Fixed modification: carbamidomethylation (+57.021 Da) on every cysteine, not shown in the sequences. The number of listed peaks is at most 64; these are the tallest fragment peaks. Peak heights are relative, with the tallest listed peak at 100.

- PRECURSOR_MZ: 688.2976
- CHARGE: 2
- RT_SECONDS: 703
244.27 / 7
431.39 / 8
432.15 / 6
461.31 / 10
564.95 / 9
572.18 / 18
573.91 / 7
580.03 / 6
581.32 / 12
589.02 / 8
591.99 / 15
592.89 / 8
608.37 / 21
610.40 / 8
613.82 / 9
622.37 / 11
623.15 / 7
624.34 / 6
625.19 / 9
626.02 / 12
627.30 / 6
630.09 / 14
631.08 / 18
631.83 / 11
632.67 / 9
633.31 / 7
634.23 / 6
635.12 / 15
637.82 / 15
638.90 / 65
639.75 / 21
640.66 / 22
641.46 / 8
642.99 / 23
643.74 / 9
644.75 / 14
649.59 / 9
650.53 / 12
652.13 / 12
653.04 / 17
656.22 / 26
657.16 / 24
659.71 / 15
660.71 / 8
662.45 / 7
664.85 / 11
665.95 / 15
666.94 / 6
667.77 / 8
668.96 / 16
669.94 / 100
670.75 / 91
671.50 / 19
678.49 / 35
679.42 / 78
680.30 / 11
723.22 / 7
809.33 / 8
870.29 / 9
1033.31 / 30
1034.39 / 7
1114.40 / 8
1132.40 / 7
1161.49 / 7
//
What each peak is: 244.27 (y2), 581.32 (y10++), 608.37 (y6), 625.19 (a5), 631.83 (y11++), 635.12 (b5-H2O), 653.04 (b5), 679.42 (parent-H2O++), 723.22 (y7), 870.29 (y8), 1033.31 (y9), 1034.39 (y9 M+1), 1114.40 (b10-H2O), 1132.40 (b10), 1161.49 (y10)
Peptide call: LTQYM[Oxidation]DGSGM[Dioxidation]PK
Confidence in the match: 0.75
Precursor neutral mass: 1374.581 Da

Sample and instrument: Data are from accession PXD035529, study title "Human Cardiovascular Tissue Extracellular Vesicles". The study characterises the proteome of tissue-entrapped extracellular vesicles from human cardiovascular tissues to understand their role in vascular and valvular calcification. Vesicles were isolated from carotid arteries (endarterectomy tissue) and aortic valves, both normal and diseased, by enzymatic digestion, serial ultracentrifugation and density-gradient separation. Recorded for this sample: organism: Homo sapiens; material: aortic valve tissue extracellular vesicles. Enzyme: trypsin. Instrument and fragmentation method: Orbitrap Fusion Lumos, CID. Fragment m/z values are accurate only to about 0.5.